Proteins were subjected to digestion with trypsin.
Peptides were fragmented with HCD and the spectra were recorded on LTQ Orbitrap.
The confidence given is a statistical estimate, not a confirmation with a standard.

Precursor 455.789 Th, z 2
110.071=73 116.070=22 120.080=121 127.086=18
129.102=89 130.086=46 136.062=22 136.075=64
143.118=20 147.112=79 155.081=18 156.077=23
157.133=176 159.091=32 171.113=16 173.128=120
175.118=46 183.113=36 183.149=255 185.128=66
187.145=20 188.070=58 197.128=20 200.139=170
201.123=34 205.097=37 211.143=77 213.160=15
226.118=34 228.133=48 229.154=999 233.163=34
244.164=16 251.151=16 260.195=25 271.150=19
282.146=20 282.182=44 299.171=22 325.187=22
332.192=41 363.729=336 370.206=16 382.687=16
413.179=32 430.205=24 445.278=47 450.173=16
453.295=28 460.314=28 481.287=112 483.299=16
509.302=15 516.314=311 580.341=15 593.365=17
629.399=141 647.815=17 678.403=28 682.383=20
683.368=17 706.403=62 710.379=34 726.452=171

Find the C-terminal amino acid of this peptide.
The residue is lysine (K).

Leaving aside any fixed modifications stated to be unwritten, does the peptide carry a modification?
No reportable modification.

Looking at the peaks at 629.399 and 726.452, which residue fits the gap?
The match is proline (P): gap 97.053, residue mass 97.053.

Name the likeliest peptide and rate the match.
ALPIALNAK (prob. 99%)

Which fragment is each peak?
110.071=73 [?] 116.070=22 [?] 120.080=121 [?] 127.086=18 [?]
129.102=89 [y1-H2O] 130.086=46 [y1-NH3] 136.062=22 [?] 136.075=64 [?]
143.118=20 [?] 147.112=79 [y1] 155.081=18 [?] 156.077=23 [?]
157.133=176 [a2] 159.091=32 [?] 171.113=16 [?] 173.128=120 [?]
175.118=46 [?] 183.113=36 [?] 183.149=255 [?] 185.128=66 [b2]
187.145=20 [?] 188.070=58 [?] 197.128=20 [?] 200.139=170 [y2-H2O]
201.123=34 [y2-NH3] 205.097=37 [?] 211.143=77 [?] 213.160=15 [?]
226.118=34 [?] 228.133=48 [?] 229.154=999 [?] 233.163=34 [?]
244.164=16 [?] 251.151=16 [?] 260.195=25 [?] 271.150=19 [?]
282.146=20 [?] 282.182=44 [b3] 299.171=22 [int ALN] 325.187=22 [?]
332.192=41 [y3] 363.729=336 [y7^2] 370.206=16 [int ALNA] 382.687=16 [?]
413.179=32 [?] 430.205=24 [?] 445.278=47 [y4] 450.173=16 [?]
453.295=28 [?] 460.314=28 [?] 481.287=112 [?] 483.299=16 [?]
509.302=15 [?] 516.314=311 [y5] 580.341=15 [int PIALNA] 593.365=17 [?]
629.399=141 [y6] 647.815=17 [?] 678.403=28 [?] 682.383=20 [?]
683.368=17 [?] 706.403=62 [?] 710.379=34 [?] 726.452=171 [y7]

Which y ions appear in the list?
y1, y3, y4, y5, y6 and y7.

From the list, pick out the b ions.
b2 and b3.

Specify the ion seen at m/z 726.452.
m/z 726.452 is y7: the last 7 residues (PIALNAK), charge 1+.